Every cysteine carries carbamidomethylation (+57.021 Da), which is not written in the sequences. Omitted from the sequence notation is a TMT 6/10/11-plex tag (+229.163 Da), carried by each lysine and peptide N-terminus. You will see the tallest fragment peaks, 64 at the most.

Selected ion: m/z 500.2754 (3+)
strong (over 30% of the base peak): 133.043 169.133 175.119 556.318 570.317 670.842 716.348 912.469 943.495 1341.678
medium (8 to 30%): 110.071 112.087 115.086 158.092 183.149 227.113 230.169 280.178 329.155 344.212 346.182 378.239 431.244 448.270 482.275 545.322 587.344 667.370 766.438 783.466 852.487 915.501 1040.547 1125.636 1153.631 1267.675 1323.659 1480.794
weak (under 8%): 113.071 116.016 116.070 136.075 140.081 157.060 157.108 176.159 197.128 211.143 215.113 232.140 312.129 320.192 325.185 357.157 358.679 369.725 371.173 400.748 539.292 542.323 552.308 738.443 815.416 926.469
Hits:
1. NSRPVCPINGR [0.99]
Chemical formula: C59[13C]4H108N21[15N]O18S
Calculated monoisotopic mass: 1497.8037 Da
Intensity explained: 70%
Bonds covered: 10 of 10
Protein match: carbonic anhydrase (NEMVEDRAFT_v1g107048, A7S762)
Organism: Nematostella vectensis
Observed mass: 1497.804 Da
Order not shown by the fragments: none
Interpreted peaks:
* 112.09 = Imm-R-NH3
* 133.04 = Imm-C(cam)
* 157.11 = y1-H2O
* 158.09 = y1-NH3
* 169.13 = int. PV-CO
* 175.12 = y1
* 183.15 = int. PI-CO
* 197.13 = int. PV
* 211.14 = int. PI
* 215.11 = y2-NH3
* 230.17 = cleaved tag
* 232.14 = y2
* 325.19 = int. PIN
* 329.16 = y3-NH3
* 344.21 = b1
* 346.18 = y3
* 357.16 = int. PVC
* 358.68 = y6++
* 371.17 = int. CPI
* 431.24 = b2
* 539.29 = y5-NH3
* 556.32 = y5
* 570.32 = b3-NH3
* 587.34 = b3
* 667.37 = b4-NH3
* 716.35 = y6
* 766.44 = b5-NH3
* 783.47 = b5
* 815.42 = y7
* 912.47 = y8
* 915.50 = a6
* 926.47 = b6-NH3
* 943.50 = b6
* 1040.55 = b7
* 1125.64 = a8
* 1153.63 = b8
* 1267.68 = b9

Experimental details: Species sampled: Nematostella vectensis. Sample conditions: material: decellularized mesoglea (extracellular matrix). The sample was digested using trypsin. Spectrometer: Q Exactive.